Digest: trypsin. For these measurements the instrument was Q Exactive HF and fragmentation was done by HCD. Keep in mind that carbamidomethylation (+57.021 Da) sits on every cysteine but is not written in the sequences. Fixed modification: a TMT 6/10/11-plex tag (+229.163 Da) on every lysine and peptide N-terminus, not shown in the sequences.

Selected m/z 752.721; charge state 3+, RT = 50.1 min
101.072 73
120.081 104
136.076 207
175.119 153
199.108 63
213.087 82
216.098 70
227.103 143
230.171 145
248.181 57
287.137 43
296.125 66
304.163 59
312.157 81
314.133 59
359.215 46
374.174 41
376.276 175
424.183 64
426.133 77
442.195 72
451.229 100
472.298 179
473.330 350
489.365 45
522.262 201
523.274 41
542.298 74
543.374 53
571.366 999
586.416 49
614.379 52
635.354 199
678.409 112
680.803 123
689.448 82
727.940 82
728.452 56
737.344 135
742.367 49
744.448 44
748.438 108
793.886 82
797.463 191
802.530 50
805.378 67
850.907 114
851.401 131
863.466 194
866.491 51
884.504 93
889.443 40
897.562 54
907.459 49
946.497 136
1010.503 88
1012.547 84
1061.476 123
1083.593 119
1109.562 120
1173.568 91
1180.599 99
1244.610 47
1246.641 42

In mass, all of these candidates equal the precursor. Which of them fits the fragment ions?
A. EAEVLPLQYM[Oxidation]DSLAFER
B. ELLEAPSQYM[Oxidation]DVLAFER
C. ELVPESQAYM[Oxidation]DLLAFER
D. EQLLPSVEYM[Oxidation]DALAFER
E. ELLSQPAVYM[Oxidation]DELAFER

C (ELVPESQAYM[Oxidation]DLLAFER). Per candidate, the matched b and y ions number 6 for A, 7 for B, 18 for C, 6 for D and 7 for E.

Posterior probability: 0.99
Fragment ions:
101.072	immonium Q
120.081	immonium F
136.076	immonium Y
175.119	y1+
199.108	internal PE-CO
216.098	internal SQ
227.103	internal PE
230.171	cleaved tag
287.137	y2-NH3+
304.163	y2+
359.215	b1+
426.133	internal YM[Oxidation]D
442.195	internal PESQ
451.229	y3+
472.298	b2+
522.262	y4+
543.374	a3+
571.366	b3+
635.354	y5+
748.438	y6+
797.463	b5+
863.466	y7+
866.491	b6-H2O+
884.504	b6+
946.497	y8-CH4SO+
1010.503	y8+
1012.547	b7+
1083.593	b8+
1109.562	y9-CH4SO+
1173.568	y9+
1180.599	y10-CH4SO+
1244.610	y10+
1246.641	b9+